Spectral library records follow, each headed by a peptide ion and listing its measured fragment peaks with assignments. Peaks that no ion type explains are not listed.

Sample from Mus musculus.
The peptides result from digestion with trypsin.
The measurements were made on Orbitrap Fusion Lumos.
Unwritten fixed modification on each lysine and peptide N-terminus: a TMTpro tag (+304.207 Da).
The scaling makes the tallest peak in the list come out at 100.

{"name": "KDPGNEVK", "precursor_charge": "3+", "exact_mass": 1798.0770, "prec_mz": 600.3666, "peak_mz": [305.214,369.260,451.319,550.387,679.429,737.513,850.493,852.541,947.546,1062.575,1120.658,1221.708,1249.701,1348.769], "h": [8.0,2.5,24.9,10.5,5.2,2.5,3.6,100.0,72.1,5.6,5.4,2.5,12.3,8.2], "label": ["intact tag","b1(2+)","y1","y2","y3","b1","y5","b2","y6","y7","b5","a6","b6","b7"]}
Certainty: 99%

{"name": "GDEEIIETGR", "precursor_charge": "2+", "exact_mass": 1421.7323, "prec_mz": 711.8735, "peak_mz": [112.087,158.092,175.118,215.113,232.140,243.133,305.214,316.161,333.187,362.235,445.203,462.230,477.262,575.313,606.304,688.397,707.351,735.346,817.439,820.435,848.429,928.470,946.480,961.514,1044.484,1061.505,1090.554], "h": [4.6,13.4,31.9,10.2,12.3,5.6,7.3,17.3,81.6,6.3,5.1,15.1,41.3,14.9,14.9,37.9,7.1,80.7,26.9,9.3,84.5,6.7,100.0,37.1,5.6,11.5,31.2], "label": ["Imm-R-NH3","y1-NH3","y1","y2-NH3","y2","internal EI","intact tag","y3-NH3","y3","b1","y4-NH3","y4","b2","y5","b3","y6","a4","b4","y7","a5","b5","y8-H2O","y8","b6","y9-NH3","y9","b7"]}
Certainty: 99%

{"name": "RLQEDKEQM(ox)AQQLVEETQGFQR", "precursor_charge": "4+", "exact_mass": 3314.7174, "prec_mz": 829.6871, "peak_mz": [175.119,286.151,507.268,635.328,704.047,736.376,865.418,946.529,976.456,994.460,1093.529,1206.613,1317.652,1334.670,1718.972,1782.971,1790.003,1854.000,1918.066,1982.069,2046.126], "h": [25.5,9.1,25.8,16.9,21.4,41.5,46.5,41.9,11.4,100.0,86.9,39.1,13.1,17.9,12.2,8.6,13.6,9.5,27.4,11.5,32.3], "label": ["y1","y2-NH3","y4","y5","b12(3+)","y6","y7","b5","y8-H2O","y8","y9","y10","y11-NH3","y11","b9-CH4SO","b9","b10-CH4SO","b10","b11-CH4SO","b11","b12-CH4SO"]}
Certainty: 99%